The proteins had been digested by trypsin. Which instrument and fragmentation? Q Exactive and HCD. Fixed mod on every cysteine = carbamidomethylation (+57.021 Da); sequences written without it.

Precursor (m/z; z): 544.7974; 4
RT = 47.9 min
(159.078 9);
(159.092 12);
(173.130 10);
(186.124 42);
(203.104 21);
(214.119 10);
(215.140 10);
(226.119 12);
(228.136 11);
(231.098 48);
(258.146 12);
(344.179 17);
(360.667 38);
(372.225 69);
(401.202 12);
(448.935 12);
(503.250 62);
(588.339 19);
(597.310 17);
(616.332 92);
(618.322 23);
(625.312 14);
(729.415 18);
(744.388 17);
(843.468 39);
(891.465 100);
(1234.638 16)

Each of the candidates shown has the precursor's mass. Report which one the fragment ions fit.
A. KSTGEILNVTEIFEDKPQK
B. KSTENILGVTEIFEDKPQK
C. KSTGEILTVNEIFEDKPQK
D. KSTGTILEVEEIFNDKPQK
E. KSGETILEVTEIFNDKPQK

Chosen: A (KSTGEILNVTEIFEDKPQK). Matches among the b and y ions: 9 for A, 6 for B, 7 for C, 3 for D and 4 for E.

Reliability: 99%
Annotated peaks:
372.225: y3
744.388: y6
891.465: y7
1234.638: y10
159.092: b3++
503.250: b5
616.332: b6
729.415: b7
843.468: b8
258.146: y2-NH3
588.339: a6
159.078: internal TG
186.124: internal NV-CO
203.104: internal TE-CO
214.119: internal NV
226.119: internal PQ
228.136: internal LN
231.098: internal TE
401.202: internal TGEI